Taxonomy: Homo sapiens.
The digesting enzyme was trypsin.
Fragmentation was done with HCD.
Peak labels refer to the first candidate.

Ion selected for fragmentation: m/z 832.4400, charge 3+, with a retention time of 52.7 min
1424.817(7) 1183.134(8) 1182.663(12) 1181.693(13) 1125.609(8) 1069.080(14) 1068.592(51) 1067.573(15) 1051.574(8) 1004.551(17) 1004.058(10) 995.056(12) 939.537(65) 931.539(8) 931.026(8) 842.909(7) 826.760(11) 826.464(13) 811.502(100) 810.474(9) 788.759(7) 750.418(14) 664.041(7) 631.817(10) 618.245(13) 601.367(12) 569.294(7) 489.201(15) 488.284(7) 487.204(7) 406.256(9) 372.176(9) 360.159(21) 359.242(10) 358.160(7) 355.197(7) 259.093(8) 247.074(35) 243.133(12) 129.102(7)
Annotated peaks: y3 +ALR = 359.242; y4 +E = 488.284; y5 +L = 601.367; y7 +PL = 811.502; y7 2+ = 406.256; y10 +LQE = 1181.693; y12 +DK = 1424.817; y16 2+ = 939.537; y17 2+ +E = 1004.058; y19 3+ +LE = 750.418; y20 3+ +D = 788.759; b2 +MD = 247.074; b3 +L = 360.159; b4 +E = 489.201; b5 +E = 618.245; b14 2+ = 842.909; y9-NH3 = 1051.574; y16-NH3 2+ = 931.026; y17-H2O 2+ = 995.056; precursor-NH3 3+ = 826.760; int. LE = 243.133; int. EE = 259.093; int. PEK = 355.197; int. DLE = 358.160; int. LEE = 372.176; int. DLEE = 487.204; int. PEKVD = 569.294; y17 2+ 13C = 1004.551
Match: MDLEEPEKVDKLQEPLLEALR
Reliability: 99%
Modified residues: none; Precursor neutral mass: 2494.298 Da; Stretches of unproven order: P6-V9, D10-K11, L12-E14, P15-L16, A19-R21